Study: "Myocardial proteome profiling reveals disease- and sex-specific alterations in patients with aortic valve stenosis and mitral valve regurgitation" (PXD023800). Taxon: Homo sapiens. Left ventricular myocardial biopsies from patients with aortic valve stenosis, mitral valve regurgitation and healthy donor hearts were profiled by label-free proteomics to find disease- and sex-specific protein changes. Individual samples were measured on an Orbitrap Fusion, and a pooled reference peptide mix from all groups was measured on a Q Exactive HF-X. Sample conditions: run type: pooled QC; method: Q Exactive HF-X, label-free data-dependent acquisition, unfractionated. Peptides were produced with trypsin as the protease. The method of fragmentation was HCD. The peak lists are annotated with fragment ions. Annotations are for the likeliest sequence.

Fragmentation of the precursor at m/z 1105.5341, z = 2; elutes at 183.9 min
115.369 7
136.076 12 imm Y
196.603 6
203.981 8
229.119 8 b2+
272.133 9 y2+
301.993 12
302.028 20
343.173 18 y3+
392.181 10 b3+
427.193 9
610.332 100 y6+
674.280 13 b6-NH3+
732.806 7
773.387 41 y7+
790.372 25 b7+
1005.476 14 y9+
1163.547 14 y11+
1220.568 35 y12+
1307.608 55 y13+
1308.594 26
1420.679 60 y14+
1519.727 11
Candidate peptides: {"DLYANNVLSGGTTMYPGIAD[-18.0106]R": 0.85}
PTMs: dehydration on D20; Elemental formula: C96H148N26O32S; Theoretical neutral mass: 2209.0474 Da; Precursor mass error: +2.8 ppm; Intensity explained: 80%; Bond coverage: 11 of 20; Observed mass: 2209.054 Da; Residues the ladder does not order: D1-L2, A4-V7, G11-T12, T13-M14, P16-I18, D20-R21